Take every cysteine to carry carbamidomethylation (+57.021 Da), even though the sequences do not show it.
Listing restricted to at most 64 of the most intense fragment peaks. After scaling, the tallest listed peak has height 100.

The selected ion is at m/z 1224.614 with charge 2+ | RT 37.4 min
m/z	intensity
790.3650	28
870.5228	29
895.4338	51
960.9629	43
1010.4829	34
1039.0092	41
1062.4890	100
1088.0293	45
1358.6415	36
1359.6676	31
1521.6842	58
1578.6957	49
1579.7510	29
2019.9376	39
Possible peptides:
1. LEHPAENVGDPGAAYGPLMVGVAAL, 60%
Neutral mass: 2447.213 Da
Peak assignments:
1062.49 → b10
1521.68 → b15
1578.70 → b16
1088.03 → b22++
1358.64 → b14
870.52 → y9

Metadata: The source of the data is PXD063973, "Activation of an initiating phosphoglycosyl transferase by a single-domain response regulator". organism=Myxococcus xanthus DK 1622. Experimental condition: strain: DK1622 background; material: cells. The digesting enzyme was trypsin. Instrument used: Orbitrap Exploris 480. Fragmentation used: HCD.